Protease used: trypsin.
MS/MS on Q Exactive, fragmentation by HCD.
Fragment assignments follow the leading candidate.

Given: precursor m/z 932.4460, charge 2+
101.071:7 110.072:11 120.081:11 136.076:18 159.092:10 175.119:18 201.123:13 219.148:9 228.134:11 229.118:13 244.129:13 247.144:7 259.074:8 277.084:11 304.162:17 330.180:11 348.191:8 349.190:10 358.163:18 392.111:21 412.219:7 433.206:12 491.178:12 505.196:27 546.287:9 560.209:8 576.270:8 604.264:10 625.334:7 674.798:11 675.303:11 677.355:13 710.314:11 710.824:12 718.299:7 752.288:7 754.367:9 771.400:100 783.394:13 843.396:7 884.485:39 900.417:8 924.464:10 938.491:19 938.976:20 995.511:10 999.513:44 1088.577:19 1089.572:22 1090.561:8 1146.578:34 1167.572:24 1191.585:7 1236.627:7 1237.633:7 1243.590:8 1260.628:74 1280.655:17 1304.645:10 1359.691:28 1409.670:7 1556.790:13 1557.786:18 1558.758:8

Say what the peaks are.
175.12  y(1) +R
304.16  y(2) +E
433.21  y(3) +E
546.29  y(4) +L
771.40  y(6) +PQ
884.49  y(7) +L
999.51  y(8) +D
1146.58  y(9) +F
1260.63  y(10) +N
1359.69  y(11) +V
229.12  b(2) +ID
358.16  b(3) +E
505.20  b(4) +M[+15.9949]
604.26  b(5) +V
718.30  b(6) +N
754.37  y(6)-17
1243.59  y(10)-17
201.12  a(2)
576.27  a(5)
259.07  internal-EM[+15.9949]-18
277.08  internal-EM[+15.9949]
392.11  internal-DEM[+15.9949]
491.18  internal-DEM[+15.9949]V
101.07  Q immonium
120.08  F immonium

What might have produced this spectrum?
IDEM[+15.9949]VNFDLPQLEER (0.99)

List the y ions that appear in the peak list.
y1, y2, y3, y4, y6, y7, y8, y9, y10 and y11.

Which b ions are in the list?
b2, b3, b4, b5 and b6.

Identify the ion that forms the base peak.
The peak at m/z 771.400 is the ion y(6), which here means the last 6 residues (PQLEER), charge 1+.